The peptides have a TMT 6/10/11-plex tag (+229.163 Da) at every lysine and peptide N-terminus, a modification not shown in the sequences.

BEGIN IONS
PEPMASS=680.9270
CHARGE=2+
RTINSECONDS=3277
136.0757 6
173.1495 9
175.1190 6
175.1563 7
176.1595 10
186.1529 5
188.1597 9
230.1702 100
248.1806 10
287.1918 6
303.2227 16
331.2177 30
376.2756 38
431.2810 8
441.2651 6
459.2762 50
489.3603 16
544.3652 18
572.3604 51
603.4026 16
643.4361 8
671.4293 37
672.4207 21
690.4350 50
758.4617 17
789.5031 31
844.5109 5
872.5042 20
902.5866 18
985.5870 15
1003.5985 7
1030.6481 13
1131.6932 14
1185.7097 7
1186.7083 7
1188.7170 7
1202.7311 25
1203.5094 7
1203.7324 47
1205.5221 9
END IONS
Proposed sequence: TQLVSNLK, probability 0.99
PTMs: only the fixed ones
Molecular formula: C55[13C]8H111N13[15N]2O17
Cleavages seen: 7 of 7
Precursor neutral mass: 1359.839 Da
Residues whose order the peaks leave open: none
Annotation: whole tag 230.17, a_1 303.22, b_1 331.22, y_1 376.28, a_2 431.28, b_2-H2O 441.27, b_2 459.28, y_2 489.36, a_3 544.37, b_3 572.36, y_3 603.40, a_4 643.44, b_4 671.43, precursor-NH3 2+ 672.42, y_4 690.44, b_5 758.46, y_5 789.50, a_6 844.51, b_6 872.50, y_6 902.59, b_7 985.59, y_7 1030.65

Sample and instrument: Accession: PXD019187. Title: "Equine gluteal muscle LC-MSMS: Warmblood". The sample was sourced from Equus caballus. The peptides result from digestion with trypsin. Acquisition was done on Q Exactive HF.